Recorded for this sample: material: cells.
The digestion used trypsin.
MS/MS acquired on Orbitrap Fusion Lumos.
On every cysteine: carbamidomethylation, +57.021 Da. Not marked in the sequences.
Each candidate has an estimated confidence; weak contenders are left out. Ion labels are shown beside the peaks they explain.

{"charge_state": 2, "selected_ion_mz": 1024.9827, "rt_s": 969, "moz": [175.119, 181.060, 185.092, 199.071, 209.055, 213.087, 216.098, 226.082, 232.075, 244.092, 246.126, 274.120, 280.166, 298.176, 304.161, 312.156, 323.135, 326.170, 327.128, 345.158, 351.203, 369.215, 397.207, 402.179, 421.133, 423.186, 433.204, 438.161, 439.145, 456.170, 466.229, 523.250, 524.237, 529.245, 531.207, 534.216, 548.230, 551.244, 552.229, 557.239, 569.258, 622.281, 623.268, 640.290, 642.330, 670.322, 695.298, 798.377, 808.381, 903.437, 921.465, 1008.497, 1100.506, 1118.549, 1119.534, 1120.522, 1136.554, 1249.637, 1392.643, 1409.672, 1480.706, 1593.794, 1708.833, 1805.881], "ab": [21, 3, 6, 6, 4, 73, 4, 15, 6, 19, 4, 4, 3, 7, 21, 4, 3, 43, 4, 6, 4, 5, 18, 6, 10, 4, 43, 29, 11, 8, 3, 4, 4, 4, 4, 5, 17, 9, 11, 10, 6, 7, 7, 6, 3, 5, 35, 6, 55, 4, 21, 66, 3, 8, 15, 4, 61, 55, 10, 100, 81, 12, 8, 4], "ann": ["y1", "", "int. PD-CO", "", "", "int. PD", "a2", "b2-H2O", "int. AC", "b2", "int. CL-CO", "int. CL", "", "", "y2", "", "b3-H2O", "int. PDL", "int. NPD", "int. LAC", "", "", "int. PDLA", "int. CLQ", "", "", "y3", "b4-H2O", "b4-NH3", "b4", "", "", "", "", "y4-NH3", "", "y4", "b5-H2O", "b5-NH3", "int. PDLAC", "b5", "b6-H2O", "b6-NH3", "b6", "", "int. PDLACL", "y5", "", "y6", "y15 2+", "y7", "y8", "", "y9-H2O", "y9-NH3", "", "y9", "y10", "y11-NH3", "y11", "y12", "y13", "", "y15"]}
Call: ENPDLACLQSIIFDEER - high
Calculated mass: 2047.9521 Da
Precursor mass error: -0.6 ppm
Backbone bonds with an ion: 14 of 16
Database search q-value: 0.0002